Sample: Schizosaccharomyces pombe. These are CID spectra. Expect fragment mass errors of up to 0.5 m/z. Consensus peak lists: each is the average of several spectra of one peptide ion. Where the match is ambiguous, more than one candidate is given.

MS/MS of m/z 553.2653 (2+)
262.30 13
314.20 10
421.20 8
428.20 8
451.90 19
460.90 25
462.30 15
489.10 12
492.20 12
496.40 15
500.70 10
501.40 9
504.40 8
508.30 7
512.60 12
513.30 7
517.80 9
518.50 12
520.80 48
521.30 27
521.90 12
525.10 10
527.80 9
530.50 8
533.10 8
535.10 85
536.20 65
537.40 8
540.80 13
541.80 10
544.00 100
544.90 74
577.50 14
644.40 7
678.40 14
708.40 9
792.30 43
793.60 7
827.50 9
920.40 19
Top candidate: NAQNTDSLSR [99%]
Elemental formula: C42H72N16O19
Calculated monoisotopic mass: 1104.5160 Da
Bonds covered: 7 of 9
Organism: Schizosaccharomyces pombe
Ion assignments: [(262.30, "y2"), (314.20, "b3"), (428.20, "b4"), (460.90, "y8²⁺"), (462.30, "y4"), (496.40, "y9²⁺"), (544.00, "precursor-H2O²⁺"), (577.50, "y5"), (644.40, "b6"), (678.40, "y6"), (792.30, "y7"), (827.50, "b8-NH3"), (920.40, "y8")]